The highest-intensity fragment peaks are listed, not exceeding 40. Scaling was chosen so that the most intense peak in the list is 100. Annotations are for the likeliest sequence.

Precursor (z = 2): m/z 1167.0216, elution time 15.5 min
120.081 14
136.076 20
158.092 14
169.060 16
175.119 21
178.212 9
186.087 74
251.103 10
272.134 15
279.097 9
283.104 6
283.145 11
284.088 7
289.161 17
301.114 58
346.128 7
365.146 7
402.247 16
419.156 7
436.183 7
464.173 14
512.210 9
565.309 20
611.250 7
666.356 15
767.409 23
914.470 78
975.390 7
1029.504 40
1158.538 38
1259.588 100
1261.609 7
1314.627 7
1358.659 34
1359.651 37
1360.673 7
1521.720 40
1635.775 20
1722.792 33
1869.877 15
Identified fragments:
| m/z | ion |
|---|---|
| 120.081 | immonium F |
| 136.076 | immonium Y |
| 158.092 | a2 |
| 169.060 | b2-NH3 |
| 175.119 | y1 |
| 186.087 | b2 |
| 251.103 | int(DY-CO) |
| 272.134 | y2-NH3 |
| 279.097 | int(DY) |
| 283.104 | b3-H2O |
| 284.088 | b3-NH3 |
| 289.161 | y2 |
| 301.114 | b3 |
| 365.146 | int(SNY) |
| 402.247 | y3 |
| 436.183 | a4 |
| 464.173 | b4 |
| 512.210 | int(YFSN) |
| 565.309 | y4 |
| 611.250 | b5 |
| 666.356 | y5 |
| 767.409 | y6 |
| 914.470 | y7 |
| 975.390 | b8 |
| 1029.504 | y8 |
| 1158.538 | y9 |
| 1259.588 | y10 |
| 1358.659 | y11 |
| 1359.651 | y11 iso1 |
| 1521.720 | y12 |
| 1635.775 | y13 |
| 1722.792 | y14 |
| 1869.877 | y15 |
Match: NADYFSNYVTEDFTTYINR, firm
Formula: C105H145N25O36 | Monoisotopic mass: 2332.0284 Da | Error: +0.1 ppm | Cleavages seen: 17 of 18 | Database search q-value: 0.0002 | Observed mass: 2332.029 Da

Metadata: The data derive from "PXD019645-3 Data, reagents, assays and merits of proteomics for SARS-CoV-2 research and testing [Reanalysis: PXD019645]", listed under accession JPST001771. Conditions of this sample: material: cells. Digested with trypsin. Which instrument? Orbitrap Fusion Lumos.